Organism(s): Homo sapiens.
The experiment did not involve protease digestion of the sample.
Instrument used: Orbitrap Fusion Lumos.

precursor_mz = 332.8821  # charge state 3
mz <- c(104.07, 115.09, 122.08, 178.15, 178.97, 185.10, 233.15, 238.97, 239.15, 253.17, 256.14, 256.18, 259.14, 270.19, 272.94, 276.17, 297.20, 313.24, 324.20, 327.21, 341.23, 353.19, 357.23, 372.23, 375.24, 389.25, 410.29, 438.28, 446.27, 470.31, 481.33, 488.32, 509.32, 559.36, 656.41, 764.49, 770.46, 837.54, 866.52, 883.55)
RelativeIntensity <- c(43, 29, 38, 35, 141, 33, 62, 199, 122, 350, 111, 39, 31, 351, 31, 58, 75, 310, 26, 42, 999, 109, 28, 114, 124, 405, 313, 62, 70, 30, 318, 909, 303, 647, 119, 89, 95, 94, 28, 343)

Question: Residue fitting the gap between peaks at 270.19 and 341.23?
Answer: The interval measures 71.04 and matches alanine (A), residue mass 71.04.

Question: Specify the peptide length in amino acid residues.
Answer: Peptide length = 9 residues.

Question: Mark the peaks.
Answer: y2 = 233.15, y3 = 389.25, y4 = 488.32, y5 = 559.36, y6 = 656.41, y8 = 883.55, b2 = 270.19, b3 = 341.23, b4 = 438.28, b5 = 509.32, b7 = 764.49, y3-NH3 = 372.23, y4-H2O = 470.31, y8-NH3 = 866.52, b2-NH3 = 253.17, b3-NH3 = 324.20, a3 = 313.24, a4 = 410.29, a5 = 481.33, int VR = 256.18, int AVR = 327.21, int VRT = 357.23

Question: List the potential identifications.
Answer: {"IRAPAVRTL": 0.99}

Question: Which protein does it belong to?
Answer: Plakophilin-3 (PKP3, Q9Y446), residues 243 to 251.